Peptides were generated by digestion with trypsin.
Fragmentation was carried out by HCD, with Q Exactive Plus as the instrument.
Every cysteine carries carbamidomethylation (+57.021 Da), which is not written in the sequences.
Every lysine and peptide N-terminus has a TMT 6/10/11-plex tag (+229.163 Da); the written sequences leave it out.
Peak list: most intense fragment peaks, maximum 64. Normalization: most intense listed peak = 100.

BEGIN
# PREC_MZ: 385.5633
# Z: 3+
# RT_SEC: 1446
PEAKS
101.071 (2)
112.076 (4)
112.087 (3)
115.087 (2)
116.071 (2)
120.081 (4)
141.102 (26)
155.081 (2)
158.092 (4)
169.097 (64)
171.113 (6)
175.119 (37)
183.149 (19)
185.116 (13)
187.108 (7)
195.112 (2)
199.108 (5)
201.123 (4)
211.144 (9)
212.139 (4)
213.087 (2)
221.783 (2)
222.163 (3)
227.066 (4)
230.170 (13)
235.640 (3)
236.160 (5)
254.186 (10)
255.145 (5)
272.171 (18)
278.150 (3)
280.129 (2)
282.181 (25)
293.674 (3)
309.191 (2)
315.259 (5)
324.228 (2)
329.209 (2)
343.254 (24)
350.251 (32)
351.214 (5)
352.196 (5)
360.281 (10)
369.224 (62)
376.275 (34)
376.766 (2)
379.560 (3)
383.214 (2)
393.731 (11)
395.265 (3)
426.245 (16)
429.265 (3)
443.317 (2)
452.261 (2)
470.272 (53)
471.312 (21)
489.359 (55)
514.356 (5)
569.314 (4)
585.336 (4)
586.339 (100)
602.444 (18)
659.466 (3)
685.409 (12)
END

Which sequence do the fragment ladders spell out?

Since the precursor at m/z 385.5633 has charge 3+, its neutral mass is 1153.668 Da.

y-ion series, C-terminus onward, starting at 19.018 (water plus a proton):
y1 175.119: +156.101 = R
y2 272.171: +97.052 = P
y3 369.224: +97.053 = P
y4 470.272: +101.048 = T
Last y ion to MH+: 684.40 = a stretch of undetermined residues

b ions read from the N-terminal end; the starting point is a proton (1.007):
b1 343.254: +342.247 = L/I with the terminal +229.16
b2 471.312: +128.058 = Q
b3 586.339: +115.027 = D
b4 685.409: +99.070 = V

Sequence matched: LQDVTPPR (theoretical mass 1153.666 Da). The steps do not tell L from I, so the letters chosen there are not shown by the ladders.

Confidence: very high
Annotation: 175.119 -> y1 | 272.171 -> y2 | 369.224 -> y3 | 185.116 -> y3 2+ | 470.272 -> y4 | 235.640 -> y4 2+ | 343.254 -> b1 | 471.312 -> b2 | 586.339 -> b3 | 685.409 -> b4 | 158.092 -> y1-NH3 | 255.145 -> y2-NH3 | 351.214 -> y3-H2O | 352.196 -> y3-NH3 | 452.261 -> y4-H2O | 569.314 -> b3-NH3 | 315.259 -> a1 | 443.317 -> a2 | 379.560 -> p-H2O 3+ | 171.113 -> internal TP-CO | 195.112 -> internal PP | 199.108 -> internal TP | 201.123 -> internal VT | 101.071 -> Imm-Q | 112.087 -> Imm-R-NH3 | 230.170 -> cleaved tag